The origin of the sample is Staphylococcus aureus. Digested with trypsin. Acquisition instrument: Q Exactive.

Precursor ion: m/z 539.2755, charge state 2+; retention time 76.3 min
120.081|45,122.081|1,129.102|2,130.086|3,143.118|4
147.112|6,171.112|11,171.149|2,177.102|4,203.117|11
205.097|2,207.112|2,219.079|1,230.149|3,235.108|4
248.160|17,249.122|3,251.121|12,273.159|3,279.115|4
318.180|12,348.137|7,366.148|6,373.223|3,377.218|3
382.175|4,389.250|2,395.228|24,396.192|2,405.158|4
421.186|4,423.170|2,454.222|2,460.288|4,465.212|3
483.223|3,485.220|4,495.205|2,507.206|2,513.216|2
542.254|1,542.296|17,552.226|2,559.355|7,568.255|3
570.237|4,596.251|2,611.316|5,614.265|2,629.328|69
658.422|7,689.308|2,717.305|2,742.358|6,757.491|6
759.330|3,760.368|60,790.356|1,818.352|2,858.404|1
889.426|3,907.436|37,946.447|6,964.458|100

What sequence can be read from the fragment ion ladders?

In neutral form, the 2+ precursor at m/z 539.2755 has a mass of 1076.536 Da.

y series, read from the C-terminus, starting from water plus a proton (19.018):
y1 147.112: +128.094 = K
y2 248.160: +101.048 = T
y3 395.228: +147.068 = F
y4 542.296: +147.068 = F
y5 629.328: +87.032 = S
y6 760.368: +131.040 = M
y7 907.436: +147.068 = F
y8 964.458: +57.022 = G
How far from the last y ion to MH+? 113.09 = L/I

b ladder, starting at 1.007 for a proton, read from the N-terminus:
b2 171.112: +170.105 = a gap, perhaps A + V, or G + L/I
b3 318.180: +147.068 = F

We match the spectrum to LGFMSFFTK, calculated mass 1076.536 Da. Note that the steps do not separate L from I.

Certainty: 99%
Identified fragments: 120.081 = F immonium, 129.102 = y1-H2O, 130.086 = y1-NH3, 143.118 = a2, 147.112 = y1, 171.112 = b2, 177.102 = int(GF-CO), 205.097 = int(GF), 207.112 = int(SF-CO), 219.079 = int(MS), 230.149 = y2-H2O, 235.108 = int(SF), 248.160 = y2, 249.122 = int(FT), 251.121 = int(FM-CO), 279.115 = int(FM), 318.180 = b3, 348.137 = int(FMS-H2O), 366.148 = int(FMS), 377.218 = y3-H2O, 382.175 = int(SFF), 395.228 = y3, 396.192 = int(FFT), 423.170 = int(GFMS), 454.222 = y7²⁺, 483.223 = int(SFFT), 513.216 = int(FMSF), 542.296 = y4, 611.316 = y5-H2O, 629.328 = y5, 742.358 = y6-H2O, 760.368 = y6, 889.426 = y7-H2O, 907.436 = y7, 946.447 = y8-H2O, 964.458 = y8